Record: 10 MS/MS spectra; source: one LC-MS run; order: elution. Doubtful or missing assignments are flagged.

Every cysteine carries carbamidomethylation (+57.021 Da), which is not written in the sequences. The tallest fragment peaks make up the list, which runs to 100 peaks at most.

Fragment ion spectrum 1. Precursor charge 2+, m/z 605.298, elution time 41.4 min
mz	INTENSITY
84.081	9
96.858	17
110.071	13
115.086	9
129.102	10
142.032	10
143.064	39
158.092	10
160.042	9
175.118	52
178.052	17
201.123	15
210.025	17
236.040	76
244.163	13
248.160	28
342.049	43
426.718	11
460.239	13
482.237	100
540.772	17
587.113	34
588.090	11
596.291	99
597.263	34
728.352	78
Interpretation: EVERVDSGYR [high, 90%]
Theoretical neutral mass: 1208.5786 Da | Cleavages seen: 5 of 9 | From protein: glutaryl-CoA dehydrogenase (ETF) (gcdH, Q9I671) | Stretches of unproven order: V2-E3, R4-V5, S7-Y9
Ions assigned: 158.092 (y_1-NH3), 175.118 (y_1), 201.123 (a_2), 426.718 (y_7 2+), 482.237 (y_4), 540.772 (y_9 2+), 596.291 (parent-H2O 2+), 597.263 (y_5), 728.352 (b_6)

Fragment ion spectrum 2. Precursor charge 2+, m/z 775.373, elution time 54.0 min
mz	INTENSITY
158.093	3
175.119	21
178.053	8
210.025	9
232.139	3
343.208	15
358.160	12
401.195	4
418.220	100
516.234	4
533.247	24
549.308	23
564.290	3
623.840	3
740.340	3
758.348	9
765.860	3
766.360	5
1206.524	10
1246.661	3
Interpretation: no peptide assigned

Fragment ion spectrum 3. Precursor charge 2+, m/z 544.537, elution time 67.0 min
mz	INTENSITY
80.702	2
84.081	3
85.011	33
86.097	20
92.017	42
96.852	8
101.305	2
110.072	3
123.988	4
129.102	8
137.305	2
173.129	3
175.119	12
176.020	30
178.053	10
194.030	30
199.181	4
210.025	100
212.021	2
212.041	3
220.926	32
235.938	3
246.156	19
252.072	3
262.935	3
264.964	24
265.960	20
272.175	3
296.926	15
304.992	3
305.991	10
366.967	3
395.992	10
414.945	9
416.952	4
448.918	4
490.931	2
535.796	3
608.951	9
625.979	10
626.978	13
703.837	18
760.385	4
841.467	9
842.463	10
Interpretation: unassigned

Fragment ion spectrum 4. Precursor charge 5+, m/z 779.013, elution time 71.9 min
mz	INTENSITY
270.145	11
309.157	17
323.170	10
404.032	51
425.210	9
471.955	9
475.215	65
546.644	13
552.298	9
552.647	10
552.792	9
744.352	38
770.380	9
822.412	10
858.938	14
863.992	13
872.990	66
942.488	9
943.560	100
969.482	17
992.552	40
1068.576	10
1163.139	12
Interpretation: unidentified

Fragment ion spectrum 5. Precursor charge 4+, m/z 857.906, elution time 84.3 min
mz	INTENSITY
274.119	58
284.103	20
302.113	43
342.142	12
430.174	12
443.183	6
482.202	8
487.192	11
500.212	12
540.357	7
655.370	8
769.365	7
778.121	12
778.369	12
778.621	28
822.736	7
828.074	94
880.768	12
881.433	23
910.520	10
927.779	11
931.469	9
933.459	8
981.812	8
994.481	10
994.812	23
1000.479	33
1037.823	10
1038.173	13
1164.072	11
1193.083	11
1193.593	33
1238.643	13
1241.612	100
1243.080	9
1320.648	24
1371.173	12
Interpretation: DWQGGSGTGTPPANLEESGRRENTPPIGGPAGEH [high, 90%]
Theoretical neutral mass: 3427.5777 Da | Cleavages seen: 10 of 33 | From protein: ATP-dependent zinc metalloprotease FtsH (ftsH, Q9HV48) | Stretches of unproven order: D1-W2, G5-S6, G9-T10, P12-T24, P25-A31, G32-H34
Ions assigned: 274.119 (a_2), 284.103 (b_2-H2O), 302.113 (b_2), 342.142 (y_3), 430.174 (b_3), 487.192 (b_4), 828.074 (y_24 3+), 880.768 (y_26 3+), 931.469 (y_10), 933.459 (y_28 3+), 1000.479 (y_31 3+), 1193.083 (y_23 2+), 1241.612 (y_24 2+), 1320.648 (y_26 2+), 1371.173 (y_27 2+)

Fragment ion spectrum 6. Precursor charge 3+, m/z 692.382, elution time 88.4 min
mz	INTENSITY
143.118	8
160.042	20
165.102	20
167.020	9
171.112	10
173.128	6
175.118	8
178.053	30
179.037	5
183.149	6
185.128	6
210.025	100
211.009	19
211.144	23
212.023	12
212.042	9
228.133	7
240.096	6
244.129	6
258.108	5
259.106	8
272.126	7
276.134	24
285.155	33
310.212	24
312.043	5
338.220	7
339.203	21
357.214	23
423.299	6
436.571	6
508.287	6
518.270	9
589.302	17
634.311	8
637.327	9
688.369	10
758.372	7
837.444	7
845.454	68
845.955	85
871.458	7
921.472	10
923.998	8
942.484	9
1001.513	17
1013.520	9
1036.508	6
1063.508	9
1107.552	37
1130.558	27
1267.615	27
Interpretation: none found

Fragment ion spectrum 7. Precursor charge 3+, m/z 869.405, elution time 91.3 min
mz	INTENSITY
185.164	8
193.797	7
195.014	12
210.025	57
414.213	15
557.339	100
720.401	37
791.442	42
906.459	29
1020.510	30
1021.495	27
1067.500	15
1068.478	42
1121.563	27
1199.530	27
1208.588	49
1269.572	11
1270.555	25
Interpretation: no confident match

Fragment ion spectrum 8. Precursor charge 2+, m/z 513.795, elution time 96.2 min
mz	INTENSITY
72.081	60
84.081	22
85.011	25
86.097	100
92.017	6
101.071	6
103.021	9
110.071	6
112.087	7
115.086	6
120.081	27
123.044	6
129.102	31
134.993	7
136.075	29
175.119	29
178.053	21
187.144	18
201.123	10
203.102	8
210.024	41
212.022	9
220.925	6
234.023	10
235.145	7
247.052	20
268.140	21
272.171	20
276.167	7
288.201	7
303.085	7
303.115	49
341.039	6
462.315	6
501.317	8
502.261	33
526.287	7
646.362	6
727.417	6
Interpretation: (-17.03)-QRLFNLPR [low, 45%]; else something else [low, 55%]
Ions assigned: 86.097 (imm L/I), 101.071 (imm Q), 112.087 (imm R-NH3), 120.081 (imm F), 175.119 (y_1), 268.140 (b_2), 272.171 (y_2), 646.362 (y_5)

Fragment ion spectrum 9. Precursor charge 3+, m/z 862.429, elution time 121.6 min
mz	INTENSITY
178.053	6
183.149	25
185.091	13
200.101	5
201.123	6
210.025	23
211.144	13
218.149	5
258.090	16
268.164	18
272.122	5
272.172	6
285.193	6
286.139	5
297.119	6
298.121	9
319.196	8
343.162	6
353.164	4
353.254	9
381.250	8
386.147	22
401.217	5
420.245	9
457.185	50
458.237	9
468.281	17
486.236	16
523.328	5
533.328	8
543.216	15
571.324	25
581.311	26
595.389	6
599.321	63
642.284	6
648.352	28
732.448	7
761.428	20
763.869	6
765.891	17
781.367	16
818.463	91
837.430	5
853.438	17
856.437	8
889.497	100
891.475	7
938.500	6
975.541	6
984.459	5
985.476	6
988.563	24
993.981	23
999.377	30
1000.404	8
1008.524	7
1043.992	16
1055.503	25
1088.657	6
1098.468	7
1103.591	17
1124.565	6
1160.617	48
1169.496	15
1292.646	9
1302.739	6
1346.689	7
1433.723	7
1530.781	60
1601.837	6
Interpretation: unassigned

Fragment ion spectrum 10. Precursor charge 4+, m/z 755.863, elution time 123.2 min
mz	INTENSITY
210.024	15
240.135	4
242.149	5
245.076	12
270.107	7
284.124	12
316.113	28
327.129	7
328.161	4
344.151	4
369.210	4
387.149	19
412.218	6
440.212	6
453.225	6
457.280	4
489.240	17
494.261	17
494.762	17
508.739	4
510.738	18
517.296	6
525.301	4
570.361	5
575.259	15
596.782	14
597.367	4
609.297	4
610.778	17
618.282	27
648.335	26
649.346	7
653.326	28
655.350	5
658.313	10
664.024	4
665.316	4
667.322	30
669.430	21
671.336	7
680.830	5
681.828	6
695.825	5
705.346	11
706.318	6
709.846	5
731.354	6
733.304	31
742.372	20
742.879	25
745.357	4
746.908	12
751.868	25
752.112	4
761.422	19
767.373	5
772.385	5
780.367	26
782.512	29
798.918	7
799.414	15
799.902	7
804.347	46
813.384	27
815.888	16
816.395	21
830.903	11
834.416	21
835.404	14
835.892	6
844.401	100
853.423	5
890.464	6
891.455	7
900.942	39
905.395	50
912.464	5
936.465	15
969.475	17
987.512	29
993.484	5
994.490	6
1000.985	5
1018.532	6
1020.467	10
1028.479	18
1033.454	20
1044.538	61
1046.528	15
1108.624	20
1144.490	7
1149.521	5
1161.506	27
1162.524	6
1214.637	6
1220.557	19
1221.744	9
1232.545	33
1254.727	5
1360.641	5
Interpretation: unassigned

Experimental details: The sample derives from Pseudomonas aeruginosa PAO1. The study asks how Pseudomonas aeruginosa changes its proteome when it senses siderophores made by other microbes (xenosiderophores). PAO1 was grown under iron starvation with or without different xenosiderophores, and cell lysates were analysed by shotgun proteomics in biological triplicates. Cells lysed by sonication; protein precipitated with ammonium acetate in methanol, reduced, alkylated and digested with trypsin; nanoLC-MS/MS on an EASY-nLC 1000 with a Q Exactive Plus, label-free shotgun proteomics. Recorded for this sample: strain: PAO1; material: cell lysate; medium: iron-starvation medium. The peptides come from proteins digested with trypsin.